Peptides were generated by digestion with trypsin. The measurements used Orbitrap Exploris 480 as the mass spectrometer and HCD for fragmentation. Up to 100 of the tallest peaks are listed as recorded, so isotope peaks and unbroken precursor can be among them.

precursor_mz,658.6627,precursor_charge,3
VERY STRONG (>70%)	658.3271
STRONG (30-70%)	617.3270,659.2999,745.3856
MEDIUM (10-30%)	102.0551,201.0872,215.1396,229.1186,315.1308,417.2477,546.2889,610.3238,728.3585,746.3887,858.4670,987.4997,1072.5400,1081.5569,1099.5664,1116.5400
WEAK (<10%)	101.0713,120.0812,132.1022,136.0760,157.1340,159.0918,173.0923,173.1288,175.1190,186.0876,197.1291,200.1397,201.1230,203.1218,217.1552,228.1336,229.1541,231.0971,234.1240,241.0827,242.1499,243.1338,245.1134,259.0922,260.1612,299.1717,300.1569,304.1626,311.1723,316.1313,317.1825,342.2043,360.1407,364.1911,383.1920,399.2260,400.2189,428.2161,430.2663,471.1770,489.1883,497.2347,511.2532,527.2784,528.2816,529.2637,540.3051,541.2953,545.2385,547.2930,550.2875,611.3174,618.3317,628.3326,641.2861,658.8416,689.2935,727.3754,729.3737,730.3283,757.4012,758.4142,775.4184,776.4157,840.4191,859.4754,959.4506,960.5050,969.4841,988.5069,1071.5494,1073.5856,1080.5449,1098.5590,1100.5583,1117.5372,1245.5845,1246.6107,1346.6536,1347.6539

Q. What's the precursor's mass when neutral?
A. From (m/z − 1.00728) × 3 we get 1972.966 Da.

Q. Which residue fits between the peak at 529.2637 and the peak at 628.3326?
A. The gap comes to 99.0689. The residue that fits is valine (V), residue mass 99.0684.

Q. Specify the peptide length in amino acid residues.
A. Peptide length = 17 residues.

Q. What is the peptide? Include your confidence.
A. AENITVTEEEIQAEIER
Confidence: 0.99

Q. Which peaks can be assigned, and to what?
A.
175.1190 y(1)
304.1626 y(2)
417.2477 y(3)
546.2889 y(4)
617.3270 y(5)
745.3856 y(6)
858.4670 y(7)
987.4997 y(8)
1116.5400 y(9)
1245.5845 y(10)
1346.6536 y(11)
201.0872 b(2)
315.1308 b(3)
428.2161 b(4)
529.2637 b(5)
628.3326 b(6)
729.3737 b(7)
400.2189 y(3)-NH3
528.2816 y(4)-H2O
300.1569 y(5)-H2O++
727.3754 y(6)-H2O
728.3585 y(6)-NH3
364.1911 y(6)-H2O++
1098.5590 y(9)-H2O
511.2532 b(5)-H2O
610.3238 b(6)-H2O
840.4191 b(8)-H2O
173.0923 a(2)
173.1288 internal TV-CO
197.1291 internal IT-H2O
200.1397 internal NI-CO
201.1230 internal TV
215.1396 internal IT
228.1336 internal NI
231.0971 internal TE
241.0827 internal EE-H2O
242.1499 internal IQ
243.1338 internal EI
259.0922 internal EE
360.1407 internal TEE
101.0713 immonium Q
102.0551 immonium E
316.1313 b(3) M+1
547.2930 y(4) M+1
618.3317 y(5) M+1
746.3887 y(6) M+1
859.4754 y(7) M+1
988.5069 y(8) M+1
1117.5372 y(9) M+1
1347.6539 y(11) M+1